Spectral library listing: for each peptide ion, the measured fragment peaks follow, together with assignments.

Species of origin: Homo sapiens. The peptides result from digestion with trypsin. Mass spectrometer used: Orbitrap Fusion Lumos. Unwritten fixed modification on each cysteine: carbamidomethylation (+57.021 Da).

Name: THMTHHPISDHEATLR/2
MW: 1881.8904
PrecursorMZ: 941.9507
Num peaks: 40
175.1184 52 y1+
195.0872 28
239.1134 204 b2+
247.1280 32 internal-HH-CO
258.0999 24
275.1251 47 internal-HH
352.1431 29 b3-H2O+
370.1535 165 b3+
376.1731 38 internal-THH
387.1786 21
398.1463 36
453.1920 51 b4-H2O+
460.2877 54 y4+
471.2022 106 b4+
479.2166 30
562.2541 39
564.2375 24
580.2657 73 a5+
590.2513 72 b5-H2O+
608.2613 130 b5+
701.3022 23
717.3237 189 a6+
726.3880 349 y6+
745.3193 208 b6+
757.3726 26 y13++
822.9022 50 y14++
924.4565 23
928.4545 71 y8+
932.9479 85 p-H2O++
1041.5260 36 y9+
1120.5730 58 y10-H2O+
1121.5684 63 y10-NH3+
1138.5828 999 y10+
1157.5137 65 b10+
1257.6318 48 y11-H2O+
1275.6415 316 y11+
1412.6974 83 y12+
1513.7295 52 y13+
1644.7935 31 y14+
1645.7491 22
Conf.: very high